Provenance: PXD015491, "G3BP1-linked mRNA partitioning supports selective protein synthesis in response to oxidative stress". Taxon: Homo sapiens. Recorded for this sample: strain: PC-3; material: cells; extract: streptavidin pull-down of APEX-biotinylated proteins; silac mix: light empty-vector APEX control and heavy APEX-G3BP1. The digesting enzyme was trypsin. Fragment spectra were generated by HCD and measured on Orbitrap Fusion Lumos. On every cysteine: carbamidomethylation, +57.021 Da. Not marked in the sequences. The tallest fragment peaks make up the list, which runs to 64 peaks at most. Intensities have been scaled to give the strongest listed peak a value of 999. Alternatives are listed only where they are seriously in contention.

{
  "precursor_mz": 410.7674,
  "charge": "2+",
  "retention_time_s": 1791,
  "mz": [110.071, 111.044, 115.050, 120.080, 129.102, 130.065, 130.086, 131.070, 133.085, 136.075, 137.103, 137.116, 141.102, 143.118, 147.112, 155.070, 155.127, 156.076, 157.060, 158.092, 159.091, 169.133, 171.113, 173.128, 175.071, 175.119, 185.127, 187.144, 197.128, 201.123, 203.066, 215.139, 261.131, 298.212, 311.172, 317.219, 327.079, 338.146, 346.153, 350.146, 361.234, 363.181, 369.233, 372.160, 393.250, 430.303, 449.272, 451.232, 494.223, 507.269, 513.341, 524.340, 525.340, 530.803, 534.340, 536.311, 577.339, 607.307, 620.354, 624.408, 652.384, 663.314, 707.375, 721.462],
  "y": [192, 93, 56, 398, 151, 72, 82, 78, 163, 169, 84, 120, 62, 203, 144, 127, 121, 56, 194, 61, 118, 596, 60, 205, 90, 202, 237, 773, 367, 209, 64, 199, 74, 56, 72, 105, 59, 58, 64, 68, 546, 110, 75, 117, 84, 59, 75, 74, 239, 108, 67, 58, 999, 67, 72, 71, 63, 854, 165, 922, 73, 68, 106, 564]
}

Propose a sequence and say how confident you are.
VPVNLLR[+10.0083]
How sure: firm

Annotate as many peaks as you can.
- 169.133: a2
- 185.127: y1
- 197.128: b2
- 298.212: y2
- 311.172: internal PVN
- 361.234: y6^2
- 525.340: y4
- 624.408: y5
- 721.462: y6

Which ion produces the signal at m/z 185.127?
m/z 185.127 is y1: the last residue (R), charge 1+.

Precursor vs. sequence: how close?
Computed m/z 410.7676, giving -0.4 ppm error.